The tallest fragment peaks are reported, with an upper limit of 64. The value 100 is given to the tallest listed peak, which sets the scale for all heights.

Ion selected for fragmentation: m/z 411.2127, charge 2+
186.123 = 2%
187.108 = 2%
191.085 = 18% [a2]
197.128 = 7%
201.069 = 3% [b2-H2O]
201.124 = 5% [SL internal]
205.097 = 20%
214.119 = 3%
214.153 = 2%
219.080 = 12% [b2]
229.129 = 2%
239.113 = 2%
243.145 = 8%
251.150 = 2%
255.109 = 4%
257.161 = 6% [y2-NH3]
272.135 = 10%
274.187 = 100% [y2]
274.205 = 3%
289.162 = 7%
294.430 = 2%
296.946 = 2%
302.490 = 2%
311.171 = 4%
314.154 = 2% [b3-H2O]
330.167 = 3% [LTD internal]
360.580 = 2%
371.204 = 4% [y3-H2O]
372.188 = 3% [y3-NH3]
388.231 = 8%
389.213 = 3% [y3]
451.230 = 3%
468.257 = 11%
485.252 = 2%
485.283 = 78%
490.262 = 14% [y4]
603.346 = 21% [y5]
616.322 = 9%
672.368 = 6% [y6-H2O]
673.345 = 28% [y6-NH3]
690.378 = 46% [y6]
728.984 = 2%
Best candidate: MSLTDVR
Reliability: near certain
PTMs: none | Formula: C33H60N10O12S | Calculated mass: 820.4113 Da | Explained intensity: 58% | Backbone bonds with an ion: 5 of 6 | From protein: Transcriptional regulator HTH-type FeoC domain-containing protein (CT1741, Q8KBP4) | Protein's organism: Chlorobaculum tepidum | Termini: one end was not made by the enzyme | Order not shown by the fragments: V6-R7

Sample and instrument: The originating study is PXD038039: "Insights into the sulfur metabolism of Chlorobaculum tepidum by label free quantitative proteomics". The sample material stems from Chlorobaculum tepidum TLS. Label-free proteomics of the green sulfur bacterium Chlorobaculum tepidum at different metabolic states: sulfur production (10 h), start (20 h) and end (40 h) of sulfur consumption after incubation. Whole cell lysates and purified extracellular sulfur globules were analysed. Sample conditions: material: whole cell lysate; time: 40 hours post incubation. Enzyme: trypsin. Fragmentation by HCD.